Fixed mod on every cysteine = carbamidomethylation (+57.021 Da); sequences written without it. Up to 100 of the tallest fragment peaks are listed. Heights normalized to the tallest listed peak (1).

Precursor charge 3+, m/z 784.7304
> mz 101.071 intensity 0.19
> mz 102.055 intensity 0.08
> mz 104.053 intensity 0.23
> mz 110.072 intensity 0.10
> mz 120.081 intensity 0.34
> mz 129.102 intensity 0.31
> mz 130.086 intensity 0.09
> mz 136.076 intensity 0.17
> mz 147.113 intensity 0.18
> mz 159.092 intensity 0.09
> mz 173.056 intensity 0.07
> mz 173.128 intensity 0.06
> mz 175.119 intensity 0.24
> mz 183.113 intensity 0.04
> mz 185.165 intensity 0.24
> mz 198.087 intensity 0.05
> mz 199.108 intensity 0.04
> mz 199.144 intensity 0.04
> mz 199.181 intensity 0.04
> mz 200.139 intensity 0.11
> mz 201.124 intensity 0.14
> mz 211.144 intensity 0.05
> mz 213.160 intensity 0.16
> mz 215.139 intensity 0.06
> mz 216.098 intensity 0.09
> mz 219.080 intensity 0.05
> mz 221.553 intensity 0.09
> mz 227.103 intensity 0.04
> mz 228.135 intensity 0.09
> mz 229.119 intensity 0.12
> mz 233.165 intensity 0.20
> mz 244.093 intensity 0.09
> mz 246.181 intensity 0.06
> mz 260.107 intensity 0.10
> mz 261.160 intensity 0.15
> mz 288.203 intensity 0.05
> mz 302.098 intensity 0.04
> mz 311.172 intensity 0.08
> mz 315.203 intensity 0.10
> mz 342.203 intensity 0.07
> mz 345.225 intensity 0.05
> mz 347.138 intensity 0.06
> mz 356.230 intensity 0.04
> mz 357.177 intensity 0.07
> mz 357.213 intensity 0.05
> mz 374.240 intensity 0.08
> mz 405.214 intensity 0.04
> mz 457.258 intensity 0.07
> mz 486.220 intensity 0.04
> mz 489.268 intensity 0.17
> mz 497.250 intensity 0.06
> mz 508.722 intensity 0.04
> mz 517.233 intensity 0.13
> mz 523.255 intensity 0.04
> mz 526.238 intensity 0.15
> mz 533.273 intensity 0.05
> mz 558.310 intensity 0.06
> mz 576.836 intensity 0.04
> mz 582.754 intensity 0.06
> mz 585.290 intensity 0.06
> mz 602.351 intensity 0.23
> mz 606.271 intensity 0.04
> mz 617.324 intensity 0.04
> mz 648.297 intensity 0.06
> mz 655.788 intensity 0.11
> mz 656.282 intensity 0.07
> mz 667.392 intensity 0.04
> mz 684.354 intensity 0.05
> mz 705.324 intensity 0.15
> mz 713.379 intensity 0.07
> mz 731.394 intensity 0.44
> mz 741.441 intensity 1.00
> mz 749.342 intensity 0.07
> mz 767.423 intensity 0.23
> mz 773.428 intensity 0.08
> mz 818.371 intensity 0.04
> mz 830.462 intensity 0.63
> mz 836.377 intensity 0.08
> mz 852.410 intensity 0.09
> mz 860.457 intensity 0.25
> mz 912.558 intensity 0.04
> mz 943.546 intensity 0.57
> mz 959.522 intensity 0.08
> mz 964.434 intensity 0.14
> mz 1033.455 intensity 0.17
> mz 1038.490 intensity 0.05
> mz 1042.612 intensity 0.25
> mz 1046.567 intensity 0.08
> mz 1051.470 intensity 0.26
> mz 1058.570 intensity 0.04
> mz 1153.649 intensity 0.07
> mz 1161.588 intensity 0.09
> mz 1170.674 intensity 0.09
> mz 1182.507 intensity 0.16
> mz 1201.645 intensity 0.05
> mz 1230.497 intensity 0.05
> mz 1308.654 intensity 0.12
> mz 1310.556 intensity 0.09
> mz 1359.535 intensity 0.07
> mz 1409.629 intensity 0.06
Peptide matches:
1) KFEQDTSQSMQVLVEIDQVK: confident
Modified residues: none | Formula: C101H166N26O36S | Precursor mass error: +0.6 ppm | Intensity explained: 61% | Protein: Conserved oligomeric Golgi complex subunit 7 (COG7, P83436) | Residues: 96-115 | Protein's organism: Homo sapiens | Neutral mass: 2351.169 Da | Residues whose order the peaks leave open: K1-E3
Assigned peaks: 101.071 [Q immonium]; 102.055 [E immonium]; 104.053 [M immonium]; 120.081 [F immonium]; 129.102 [y1-H2O+]; 130.086 [y1-NH3+]; 147.113 [y1+]; 185.165 [internal VL-CO]; 198.087 [internal SQ-H2O]; 200.139 [internal QV-CO]; 201.124 [internal VE-CO]; 213.160 [internal VL]; 216.098 [internal SQ]; 219.080 [internal SM]; 228.135 [internal QV]; 229.119 [internal VE]; 244.093 [internal QD]; 246.181 [y2+]; 260.107 [internal MQ]; 342.203 [internal LVE]; 347.138 [internal QSM]; 356.230 [y3-H2O+]; 357.177 [internal IDQ]; 357.213 [y3-NH3+]; 374.240 [y3+]; 405.214 [b3+]; 486.220 [internal EIDQ]; 489.268 [y4+]; 517.233 [b9-H2O++]; 526.238 [b9++]; 533.273 [b4+]; 576.836 [y10-H2O++]; 582.754 [b10-H2O++]; 602.351 [y5+]; 648.297 [b5+]; 655.788 [b11++]; 705.324 [b12++]; 713.379 [y6-H2O+]; 731.394 [y6+]; 749.342 [b6+]; 818.371 [b7-H2O+]; 830.462 [y7+]; 836.377 [b7+]; 943.546 [y8+]; 964.434 [b8+]; 1033.455 [b9-H2O+]; 1042.612 [y9+]; 1051.470 [b9+]; 1153.649 [y10-NH3+]; 1170.674 [y10+]; 1182.507 [b10+]; 1409.629 [b12+]
Probable co-eluting peptide: FLFDSVSSQNVGLR (2+, m/z 784.91): 175.119 [y1+]; 261.160 [b2+]; 288.203 [y2+]; 345.225 [y3+]; 523.255 [b4+]; 773.428 [y7+]; 860.457 [y8+]; 959.522 [y9+]; 1161.588 [y11+]; 1308.654 [y12+]

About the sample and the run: Sample: Homo sapiens. The sample was digested using trypsin. Fragmentation was carried out by HCD.